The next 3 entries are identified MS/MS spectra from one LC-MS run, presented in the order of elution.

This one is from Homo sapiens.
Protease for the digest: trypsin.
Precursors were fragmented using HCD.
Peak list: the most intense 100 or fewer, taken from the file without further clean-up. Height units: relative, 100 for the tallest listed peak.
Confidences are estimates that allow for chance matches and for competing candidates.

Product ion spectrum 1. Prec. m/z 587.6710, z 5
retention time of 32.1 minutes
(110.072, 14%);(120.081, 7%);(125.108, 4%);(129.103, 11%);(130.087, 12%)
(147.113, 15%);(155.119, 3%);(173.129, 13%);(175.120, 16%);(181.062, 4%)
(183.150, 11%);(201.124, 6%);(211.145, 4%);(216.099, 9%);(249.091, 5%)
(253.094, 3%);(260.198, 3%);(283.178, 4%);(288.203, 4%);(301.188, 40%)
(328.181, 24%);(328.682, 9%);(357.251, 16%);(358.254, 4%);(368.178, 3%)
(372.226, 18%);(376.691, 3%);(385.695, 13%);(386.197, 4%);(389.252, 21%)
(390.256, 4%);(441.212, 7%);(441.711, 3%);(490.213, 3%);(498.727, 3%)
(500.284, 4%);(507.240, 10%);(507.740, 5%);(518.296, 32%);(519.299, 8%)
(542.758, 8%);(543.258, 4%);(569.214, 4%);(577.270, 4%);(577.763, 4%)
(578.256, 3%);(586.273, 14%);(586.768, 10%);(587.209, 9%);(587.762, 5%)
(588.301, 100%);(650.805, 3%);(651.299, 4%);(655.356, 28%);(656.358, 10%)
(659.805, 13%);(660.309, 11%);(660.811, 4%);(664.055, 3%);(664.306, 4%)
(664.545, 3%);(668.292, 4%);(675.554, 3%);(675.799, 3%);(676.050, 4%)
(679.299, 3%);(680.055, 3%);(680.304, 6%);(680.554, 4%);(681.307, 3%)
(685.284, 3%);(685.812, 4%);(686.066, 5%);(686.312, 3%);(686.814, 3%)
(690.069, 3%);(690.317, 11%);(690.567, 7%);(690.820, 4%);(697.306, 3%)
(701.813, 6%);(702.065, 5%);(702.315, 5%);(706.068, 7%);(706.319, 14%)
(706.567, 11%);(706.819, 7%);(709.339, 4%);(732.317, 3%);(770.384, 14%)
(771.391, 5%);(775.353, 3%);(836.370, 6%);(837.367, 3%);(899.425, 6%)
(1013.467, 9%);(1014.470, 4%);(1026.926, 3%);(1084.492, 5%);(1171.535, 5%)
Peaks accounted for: y1 +R at 175.120 | y2 +I at 288.203 | y3 +T at 389.252 | y4 +E at 518.296 | y5 +H at 655.356 | y5²⁺ at 328.181 | y6 +D at 770.384 | y6²⁺ at 385.695 | y7 +E at 899.425 | y8 +N at 1013.467 | y8²⁺ at 507.240 | y9 +A at 1084.492 | y9²⁺ at 542.758 | y10 +S at 1171.535 | y11²⁺ +F at 659.805 | y12²⁺ +V at 709.339 | y3-NH3 at 372.226 | y4-H2O at 500.284 | y6-H2O²⁺ at 376.691 | y7-H2O²⁺ at 441.212 | y8-NH3²⁺ at 498.727 | y10-H2O²⁺ at 577.270 | y10-NH3²⁺ at 577.763 | y11-H2O²⁺ at 650.805 | y11-NH3²⁺ at 651.299 | a2 at 201.124 | int TN at 216.099 | int DH at 253.094 | immonium H at 110.072 | immonium F at 120.081 | y5²⁺ isotope at 328.682 | y6²⁺ isotope at 386.197 | y3 isotope at 390.256 | y7-H2O²⁺ isotope at 441.711 | y8²⁺ isotope at 507.740 | y4 isotope at 519.299 | y9²⁺ isotope at 543.258 | y5 isotope at 656.358 | y11²⁺ isotope at 660.309 | y11²⁺ 2nd isotope at 660.811 | y6 isotope at 771.391 | y8 isotope at 1014.470
Sequence: IDDGDKTKMTNHC(cam)VFSANEDHETIR picked at isotope +1 [90%]
From protein: eIF5-mimic protein 1 (BZW2, Q9Y6E2); Location: 85-109; Measured neutral mass: 2933.319 Da (M+1 peak)

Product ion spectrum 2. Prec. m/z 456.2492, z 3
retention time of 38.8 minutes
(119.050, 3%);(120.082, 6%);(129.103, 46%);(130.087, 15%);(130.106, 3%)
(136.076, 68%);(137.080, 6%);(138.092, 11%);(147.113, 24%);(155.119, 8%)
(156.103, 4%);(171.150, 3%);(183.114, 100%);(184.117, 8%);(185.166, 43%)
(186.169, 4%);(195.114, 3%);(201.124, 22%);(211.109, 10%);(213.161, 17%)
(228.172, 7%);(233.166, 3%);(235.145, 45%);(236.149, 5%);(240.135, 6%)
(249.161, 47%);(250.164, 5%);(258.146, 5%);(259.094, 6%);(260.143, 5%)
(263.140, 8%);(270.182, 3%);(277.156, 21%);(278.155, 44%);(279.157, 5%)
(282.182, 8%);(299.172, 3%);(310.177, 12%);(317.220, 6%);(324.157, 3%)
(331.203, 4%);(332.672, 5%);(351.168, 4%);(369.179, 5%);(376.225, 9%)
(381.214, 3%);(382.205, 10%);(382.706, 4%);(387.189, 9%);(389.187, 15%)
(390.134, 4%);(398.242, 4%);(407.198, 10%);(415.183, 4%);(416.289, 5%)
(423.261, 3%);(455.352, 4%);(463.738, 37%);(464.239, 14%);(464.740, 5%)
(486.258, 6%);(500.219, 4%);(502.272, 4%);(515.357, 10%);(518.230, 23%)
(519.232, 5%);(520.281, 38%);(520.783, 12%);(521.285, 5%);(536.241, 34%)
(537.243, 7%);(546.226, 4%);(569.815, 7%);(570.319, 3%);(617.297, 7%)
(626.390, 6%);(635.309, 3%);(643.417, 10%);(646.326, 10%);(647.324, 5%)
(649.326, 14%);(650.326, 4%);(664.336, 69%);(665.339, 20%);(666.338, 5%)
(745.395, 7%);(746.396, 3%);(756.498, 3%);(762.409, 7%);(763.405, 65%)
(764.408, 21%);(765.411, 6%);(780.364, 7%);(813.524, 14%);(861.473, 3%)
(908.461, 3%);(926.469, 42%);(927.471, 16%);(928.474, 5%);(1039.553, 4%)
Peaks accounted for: y1 +K at 147.113 | y2 +M at 278.155 | y3 +E at 407.198 | y4 +E at 536.241 | y5 +K at 664.336 | y5²⁺ at 332.672 | y6 +V at 763.405 | y6²⁺ at 382.205 | y7 +Y at 926.469 | y7²⁺ at 463.738 | y8 +L at 1039.553 | y8²⁺ at 520.281 | y9²⁺ +V at 569.815 | y1-H2O at 129.103 | y1-NH3 at 130.087 | y2-H2O at 260.143 | y3-H2O at 389.187 | y4-H2O at 518.230 | y5-H2O at 646.326 | y5-NH3²⁺ at 324.157 | y6-H2O at 745.395 | y7-H2O at 908.461 | b2-H2O at 211.109 | b3-H2O at 310.177 | b4-H2O at 423.261 | a2 at 201.124 | int VL-CO at 185.166 | int VL at 213.161 | int VK at 228.172 | int YV-CO at 235.145 | int KE-H2O at 240.135 | int LY-CO at 249.161 | int KE at 258.146 | int EE at 259.094 | int YV at 263.140 | int LY at 277.156 | int KEE-H2O at 369.179 | int VLY at 376.225 | int KEE at 387.189 | int EEM at 390.134 | int VKEE at 486.258 | immonium Y at 136.076 | y1-H2O isotope at 130.106 | immonium Y isotope at 137.080 | int VL-CO isotope at 186.169 | int YV-CO isotope at 236.149 | int LY-CO isotope at 250.164 | y2 isotope at 279.157 | y6²⁺ isotope at 382.706 | y7²⁺ isotope at 464.239 | y7²⁺ 2nd isotope at 464.740 | y4-H2O isotope at 519.232 | y8²⁺ isotope at 520.783 | y8²⁺ 2nd isotope at 521.285 | y4 isotope at 537.243 | y9²⁺ isotope at 570.319 | y5-H2O isotope at 647.324 | y5 isotope at 665.339 | y5 2nd isotope at 666.338 | y6-H2O isotope at 746.396 | y6 isotope at 764.408 | y6 2nd isotope at 765.411 | y7 isotope at 927.471 | y7 2nd isotope at 928.474
Sequence: EVVLYVKEEMK [99%]
From protein: eIF5-mimic protein 1 (BZW2, Q9Y6E2); Location: 274-284; Measured neutral mass: 1365.726 Da

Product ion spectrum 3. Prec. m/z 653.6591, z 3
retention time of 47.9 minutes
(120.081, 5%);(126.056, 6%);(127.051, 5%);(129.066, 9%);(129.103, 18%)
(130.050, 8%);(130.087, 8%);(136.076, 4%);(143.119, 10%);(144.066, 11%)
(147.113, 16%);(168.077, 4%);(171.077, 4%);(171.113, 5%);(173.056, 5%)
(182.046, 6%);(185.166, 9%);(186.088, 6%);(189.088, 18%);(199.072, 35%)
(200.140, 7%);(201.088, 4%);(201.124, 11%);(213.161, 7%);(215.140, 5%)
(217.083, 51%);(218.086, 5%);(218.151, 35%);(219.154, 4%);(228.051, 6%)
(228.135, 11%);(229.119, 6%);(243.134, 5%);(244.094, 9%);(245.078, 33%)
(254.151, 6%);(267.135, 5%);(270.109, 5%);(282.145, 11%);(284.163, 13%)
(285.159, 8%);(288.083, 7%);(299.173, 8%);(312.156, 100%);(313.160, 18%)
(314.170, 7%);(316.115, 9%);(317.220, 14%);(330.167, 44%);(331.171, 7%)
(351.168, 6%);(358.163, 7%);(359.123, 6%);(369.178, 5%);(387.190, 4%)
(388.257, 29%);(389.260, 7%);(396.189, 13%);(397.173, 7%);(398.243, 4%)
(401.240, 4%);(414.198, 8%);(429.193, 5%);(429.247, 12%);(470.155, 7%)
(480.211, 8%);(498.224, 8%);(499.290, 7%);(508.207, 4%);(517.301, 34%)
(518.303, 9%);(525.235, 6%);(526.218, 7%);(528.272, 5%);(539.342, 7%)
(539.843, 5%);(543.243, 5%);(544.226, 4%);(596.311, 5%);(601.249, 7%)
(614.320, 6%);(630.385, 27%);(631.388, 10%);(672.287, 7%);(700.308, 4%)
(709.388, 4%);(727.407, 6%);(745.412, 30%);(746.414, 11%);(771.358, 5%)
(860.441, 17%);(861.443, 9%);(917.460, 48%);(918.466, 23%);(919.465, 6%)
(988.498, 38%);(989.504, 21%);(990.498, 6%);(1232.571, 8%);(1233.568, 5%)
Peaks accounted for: y1 +K at 147.113 | y2 +A at 218.151 | y3 +V at 317.220 | y4 +A at 388.257 | y5 +E at 517.301 | y6 +L at 630.385 | y7 +D at 745.412 | y8 +D at 860.441 | y9 +G at 917.460 | y10 +A at 988.498 | y12 +N(deam)E at 1232.571 | b2 +DT at 217.083 | b3 +L at 330.167 | b6 +VQG at 614.320 | b7 +L at 727.407 | y1-H2O at 129.103 | y1-NH3 at 130.087 | y2-H2O at 200.140 | y2-NH3 at 201.124 | y5-H2O at 499.290 | b2-H2O at 199.072 | b3-H2O at 312.156 | b6-H2O at 596.311 | b7-H2O at 709.388 | a2 at 189.088 | int AG at 129.066 | int GL-CO at 143.119 | int GL at 171.113 | int GD at 173.056 | int LV-CO at 185.166 | int QG at 186.088 | int EA at 201.088 | int LV at 213.161 | int TL at 215.140 | int VQ at 228.135 | int LN(deam) at 229.119 | int LE at 243.134 | int AGD at 244.094 | int N(deam)E at 245.078 | int VQG at 285.159 | int GDD at 288.083 | int QGL at 299.173 | int LEA at 314.170 | int N(deam)EA at 316.115 | int LN(deam)E at 358.163 | int AGDD at 359.123 | int LVQG at 398.243 | int QGLN(deam) at 414.198 | b2 isotope at 218.086 | y2 isotope at 219.154 | b3-H2O isotope at 313.160 | b3 isotope at 331.171 | y4 isotope at 389.260 | y5 isotope at 518.303 | y6 isotope at 631.388 | y7 isotope at 746.414 | y8 isotope at 861.443 | y9 isotope at 918.466 | y9 2nd isotope at 919.465 | y10 isotope at 989.504 | y12 isotope at 1233.568
Sequence: DTLVQGLN(deam)EAGDDLEAVAK [98%]
From protein: eIF5-mimic protein 1 (BZW2, Q9Y6E2); Location: 32-50; Measured neutral mass: 1957.955 Da